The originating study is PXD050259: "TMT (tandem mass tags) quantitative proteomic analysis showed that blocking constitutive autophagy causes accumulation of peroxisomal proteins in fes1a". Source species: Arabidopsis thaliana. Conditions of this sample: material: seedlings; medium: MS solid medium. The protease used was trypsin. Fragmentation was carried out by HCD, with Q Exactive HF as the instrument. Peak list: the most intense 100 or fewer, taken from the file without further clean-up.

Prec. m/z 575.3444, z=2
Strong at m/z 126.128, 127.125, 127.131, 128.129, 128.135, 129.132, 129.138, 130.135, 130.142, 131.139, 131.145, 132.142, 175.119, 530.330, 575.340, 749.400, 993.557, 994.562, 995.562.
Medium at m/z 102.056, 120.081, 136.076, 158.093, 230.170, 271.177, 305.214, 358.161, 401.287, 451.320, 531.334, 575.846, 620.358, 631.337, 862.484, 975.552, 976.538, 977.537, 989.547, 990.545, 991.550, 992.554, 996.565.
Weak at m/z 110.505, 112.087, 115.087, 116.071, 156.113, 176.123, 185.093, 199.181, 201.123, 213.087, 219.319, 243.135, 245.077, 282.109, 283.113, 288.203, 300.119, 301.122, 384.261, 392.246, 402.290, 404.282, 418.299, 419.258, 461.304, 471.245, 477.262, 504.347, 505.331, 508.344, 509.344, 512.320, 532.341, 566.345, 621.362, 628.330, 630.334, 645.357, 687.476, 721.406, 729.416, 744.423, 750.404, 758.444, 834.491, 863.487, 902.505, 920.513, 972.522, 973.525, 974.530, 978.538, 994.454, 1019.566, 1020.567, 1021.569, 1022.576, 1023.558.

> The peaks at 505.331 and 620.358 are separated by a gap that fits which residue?
The spacing of 115.027 matches aspartate (D), whose residue mass is 115.027.

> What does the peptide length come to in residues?
Peptide length = 7 residues.

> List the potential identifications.
[+304.2071]-SIDELLR
Assignment confidence: 0.99

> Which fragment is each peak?
y1 175.119, y2 288.203, y3 401.287, y4 530.330, y5 645.357, y6 758.444, b1 392.246, b2 505.331, b3 620.358, b4 749.400, b5 862.484, y1-17 158.093, y2-17 271.177, y3-17 384.261, y4-18 512.320, y5-17 628.330, a4 721.406, a5 834.491, parent^2 575.340, int IDE 358.161, int IDEL 471.245, E immonium 102.056, R-17 immonium 112.087, whole tag 305.214, reporter ion 126.128, reporter ion 127.125, reporter ion 127.131, reporter ion 128.129, reporter ion 128.135, reporter ion 129.132, reporter ion 129.138, reporter ion 130.135, reporter ion 130.142, reporter ion 131.139, reporter ion 131.145, reporter ion 132.142, y1 M+1 176.123, y3 M+1 402.290, y4 M+1 531.334, y4 M+2 532.341, parent^2 M+1 575.846, b3 M+1 621.362, b4 M+1 750.404, b5 M+1 863.487